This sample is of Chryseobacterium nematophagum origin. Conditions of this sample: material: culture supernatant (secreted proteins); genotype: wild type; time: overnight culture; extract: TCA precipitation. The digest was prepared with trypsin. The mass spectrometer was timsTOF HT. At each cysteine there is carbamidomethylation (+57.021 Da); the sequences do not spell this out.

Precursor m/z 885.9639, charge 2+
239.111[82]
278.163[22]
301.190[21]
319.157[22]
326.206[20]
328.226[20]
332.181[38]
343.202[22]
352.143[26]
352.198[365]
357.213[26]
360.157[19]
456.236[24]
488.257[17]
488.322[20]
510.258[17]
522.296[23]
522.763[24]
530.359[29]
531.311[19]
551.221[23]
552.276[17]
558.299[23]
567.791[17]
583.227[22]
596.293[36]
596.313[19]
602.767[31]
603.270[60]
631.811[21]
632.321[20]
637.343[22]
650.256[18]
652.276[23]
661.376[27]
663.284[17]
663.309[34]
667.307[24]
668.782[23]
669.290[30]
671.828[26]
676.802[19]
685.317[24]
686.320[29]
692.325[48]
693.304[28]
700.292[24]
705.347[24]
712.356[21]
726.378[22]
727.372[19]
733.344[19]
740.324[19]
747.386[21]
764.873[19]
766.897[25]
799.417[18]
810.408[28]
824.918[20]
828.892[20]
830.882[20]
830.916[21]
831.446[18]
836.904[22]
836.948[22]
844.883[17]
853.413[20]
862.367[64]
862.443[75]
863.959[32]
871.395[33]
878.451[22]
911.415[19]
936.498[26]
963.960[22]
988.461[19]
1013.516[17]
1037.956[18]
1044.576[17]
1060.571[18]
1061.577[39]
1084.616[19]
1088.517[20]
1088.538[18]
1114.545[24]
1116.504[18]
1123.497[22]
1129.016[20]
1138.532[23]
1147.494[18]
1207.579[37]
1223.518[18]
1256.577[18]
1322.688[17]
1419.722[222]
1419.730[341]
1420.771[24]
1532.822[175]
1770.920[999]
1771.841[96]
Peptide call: THIPFDVVSNPEFLR [99%]
Mods: none; Molecular formula: C82H123N21O23; Calculated monoisotopic mass: 1769.9101 Da; Matched intensity: 48%; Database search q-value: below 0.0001; Precursor neutral mass: 1769.913 Da; Residues whose order the peaks leave open: T1-H2, S9-N10, P11-R15
Interpreted peaks:
239.11 b2
352.20 b3
360.16 internal PFD
596.31 b5
661.38 y5
766.90 y13(2+)
810.41 b7
862.44 y7
1060.57 y9
1322.69 y11
1419.73 y12
1532.82 y13
1770.92 p